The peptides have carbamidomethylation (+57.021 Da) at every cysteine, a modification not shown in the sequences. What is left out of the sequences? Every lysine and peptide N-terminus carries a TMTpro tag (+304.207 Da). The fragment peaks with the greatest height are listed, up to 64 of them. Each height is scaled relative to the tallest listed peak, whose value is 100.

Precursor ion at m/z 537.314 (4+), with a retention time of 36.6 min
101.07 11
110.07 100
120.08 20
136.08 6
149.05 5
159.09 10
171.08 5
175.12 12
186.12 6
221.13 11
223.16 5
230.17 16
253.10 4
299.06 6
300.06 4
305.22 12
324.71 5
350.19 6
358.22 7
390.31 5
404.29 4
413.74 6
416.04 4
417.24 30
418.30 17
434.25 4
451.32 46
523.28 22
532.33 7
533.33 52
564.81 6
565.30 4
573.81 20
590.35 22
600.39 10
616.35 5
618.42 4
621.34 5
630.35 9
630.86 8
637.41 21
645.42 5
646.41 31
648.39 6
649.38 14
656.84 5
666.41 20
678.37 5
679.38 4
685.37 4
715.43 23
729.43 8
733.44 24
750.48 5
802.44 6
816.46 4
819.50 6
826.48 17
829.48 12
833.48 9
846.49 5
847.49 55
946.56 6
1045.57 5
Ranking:
* RGISDPDTLHIWK	confident, 99%
Modifications: only the fixed ones | Explained intensity: 36% | Cleavages seen: 7 of 12 | Protein match: Plexin-D1 (Plxnd1, Q3UH93) | Taxon: Mus musculus | Order not fixed by the main ion series: R1-D5, P6-D7
Fragment assignments:
* 110.07 = imm. H
* 159.09 = imm. W
* 305.22 = tag ion
* 417.24 = b5²⁺
* 451.32 = y1
* 523.28 = b7²⁺
* 564.81 = b8-H2O²⁺
* 565.30 = b8-NH3²⁺
* 573.81 = b8²⁺
* 621.34 = b9-H2O²⁺
* 630.35 = b9²⁺
* 637.41 = y2
* 750.48 = y3
* 816.46 = b5-NH3
* 833.48 = b5
* 1045.57 = b7
Further peaks fit a co-eluting peptide: LDLSNVQSK, 3+, precursor 537.99. Ions: b2 533.33, b3 646.41, y3 666.41, b4 733.44, b5 847.49, b6 946.56

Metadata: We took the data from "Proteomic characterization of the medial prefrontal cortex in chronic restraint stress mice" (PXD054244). Sample from Mus musculus. Recorded for this sample: material: medial prefrontal cortex. Proteolytic enzyme: trypsin. Recorded on Orbitrap Fusion Lumos.